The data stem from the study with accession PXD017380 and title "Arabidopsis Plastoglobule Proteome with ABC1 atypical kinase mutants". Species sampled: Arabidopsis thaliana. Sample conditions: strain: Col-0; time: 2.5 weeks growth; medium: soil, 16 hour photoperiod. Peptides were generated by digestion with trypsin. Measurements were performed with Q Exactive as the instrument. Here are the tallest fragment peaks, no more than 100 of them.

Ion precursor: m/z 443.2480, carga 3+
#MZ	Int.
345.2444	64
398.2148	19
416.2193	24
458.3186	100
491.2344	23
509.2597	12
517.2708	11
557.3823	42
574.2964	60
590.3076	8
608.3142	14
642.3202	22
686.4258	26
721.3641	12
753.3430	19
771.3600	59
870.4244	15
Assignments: 416.2193 = b4; 458.3186 = y4; 557.3823 = y5; 642.3202 = b6; 686.4258 = y6; 753.3430 = b7-H2O; 771.3600 = b7; 870.4244 = b8
Likeliest peptide: KDATPEEVLVAR (confidence 90%)
Calculated monoisotopic mass: 1326.7143 Da | Precursor mass error: +5.9 ppm | Share of listed intensity explained: 58% | Cleavages seen: 4 of 11 | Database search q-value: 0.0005 | Neutral mass: 1326.722 Da